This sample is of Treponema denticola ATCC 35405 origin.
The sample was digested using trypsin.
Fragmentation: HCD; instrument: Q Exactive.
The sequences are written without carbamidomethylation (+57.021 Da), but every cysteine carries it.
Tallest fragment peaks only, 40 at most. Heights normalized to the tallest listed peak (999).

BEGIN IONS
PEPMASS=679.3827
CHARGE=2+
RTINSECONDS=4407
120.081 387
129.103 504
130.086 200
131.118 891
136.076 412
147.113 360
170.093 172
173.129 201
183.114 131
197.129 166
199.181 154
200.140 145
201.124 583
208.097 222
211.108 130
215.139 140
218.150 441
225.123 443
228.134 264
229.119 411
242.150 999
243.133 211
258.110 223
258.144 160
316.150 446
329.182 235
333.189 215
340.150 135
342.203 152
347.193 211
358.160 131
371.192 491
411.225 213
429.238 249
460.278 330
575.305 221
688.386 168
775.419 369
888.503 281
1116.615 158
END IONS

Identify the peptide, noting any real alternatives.
1. LQEVLSLDLEAK [almost certain]

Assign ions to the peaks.
y1-H2O at 129.10; y1-NH3 at 130.09; y1 at 147.11; y2-H2O at 200.14; y2-NH3 at 201.12; int(EV-H2O) at 211.11; int(LE-CO) at 215.14; y2 at 218.15; b2-NH3 at 225.12; int(EV) at 229.12; b2 at 242.15; int(LE) at 243.13; int(QE) at 258.11; int(SLD) at 316.15; y3-H2O at 329.18; int(DLE-H2O) at 340.15; int(EVL) at 342.20; y3 at 347.19; int(DLE) at 358.16; b3 at 371.19; int(EVLS) at 429.24; y4 at 460.28; y5 at 575.31; y6 at 688.39; y7 at 775.42; y8 at 888.50; y10 at 1116.62

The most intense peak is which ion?
m/z 242.150 is b2: the first 2 residues (LQ), charge 1+.

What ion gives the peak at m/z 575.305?
You are looking at y5 at m/z 575.305, which corresponds to the last 5 residues (DLEAK), charge 1+.

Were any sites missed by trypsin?
None.

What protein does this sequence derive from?
V-type ATPase, D subunit (atpD, Q73M30), residues 123 to 134.